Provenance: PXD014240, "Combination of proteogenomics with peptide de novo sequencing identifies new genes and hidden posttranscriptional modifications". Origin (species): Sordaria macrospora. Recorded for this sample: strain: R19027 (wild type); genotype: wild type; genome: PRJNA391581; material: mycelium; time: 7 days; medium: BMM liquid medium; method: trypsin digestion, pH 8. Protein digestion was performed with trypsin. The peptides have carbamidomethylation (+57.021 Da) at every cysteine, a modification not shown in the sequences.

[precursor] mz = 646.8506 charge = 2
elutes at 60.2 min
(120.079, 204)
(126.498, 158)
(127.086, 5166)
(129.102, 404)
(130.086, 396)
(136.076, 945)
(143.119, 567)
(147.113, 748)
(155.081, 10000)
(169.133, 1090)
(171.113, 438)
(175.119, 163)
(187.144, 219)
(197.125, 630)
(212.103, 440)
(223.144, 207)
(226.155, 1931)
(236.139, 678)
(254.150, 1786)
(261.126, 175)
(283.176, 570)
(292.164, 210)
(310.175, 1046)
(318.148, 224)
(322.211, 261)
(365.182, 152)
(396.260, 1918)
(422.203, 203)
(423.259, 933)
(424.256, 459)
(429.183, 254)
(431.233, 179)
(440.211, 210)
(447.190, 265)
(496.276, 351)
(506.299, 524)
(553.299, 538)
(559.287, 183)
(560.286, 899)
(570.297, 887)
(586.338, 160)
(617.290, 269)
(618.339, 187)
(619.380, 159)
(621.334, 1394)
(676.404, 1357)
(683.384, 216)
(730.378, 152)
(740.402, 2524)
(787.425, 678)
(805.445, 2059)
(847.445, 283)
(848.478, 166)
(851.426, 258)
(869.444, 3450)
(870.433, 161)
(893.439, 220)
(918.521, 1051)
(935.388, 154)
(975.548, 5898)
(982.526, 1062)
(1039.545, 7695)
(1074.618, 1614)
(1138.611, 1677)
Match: GPVGLEGLM[+15.9949]IYK (prob. 99%)
Chemical formula: C59H97N13O17S | Calculated mass: 1291.6846 Da | Error: +1.6 ppm | Matched intensity: 85% | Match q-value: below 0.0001 | Protein match: glutamate-5-semialdehyde dehydrogenase (SMACR_08386, A0A8S8ZL34) | Protein's organism: Sordaria macrospora | Stretches of unproven order: none
Marked peaks: b2 (155.081), y9 (1039.545), y9-CH4SO (975.548), a2 (127.086), y7 (869.444), y6 (740.402), y7-CH4SO (805.445), a3 (226.155), a5 (396.260), b3 (254.150), y10 (1138.611), y10-CH4SO (1074.618), y6-CH4SO (676.404), y8 (982.526), y2 (310.175), imm. Y (136.076), y3 (423.259), y4 (570.297), y1 (147.113), b3-H2O (236.139), int(GL-CO) (143.119), b6 (553.299), y4-CH4SO (506.299), b5 (424.256), int(GL) (171.113), y1-H2O (129.102), y1-NH3 (130.086), int(PVGLE) (496.276), int(EGLM[+15.9949]) (447.190), y7-H2O (851.426), int(GLM[+15.9949]) (318.148), y5 (683.384), y2-H2O (292.164), y11 2+ (618.339), int(GLM[+15.9949]I) (431.233), int(LM[+15.9949]) (261.126), b9 (870.433), y11-CH4SO 2+ (586.338), y5-CH4SO (619.380)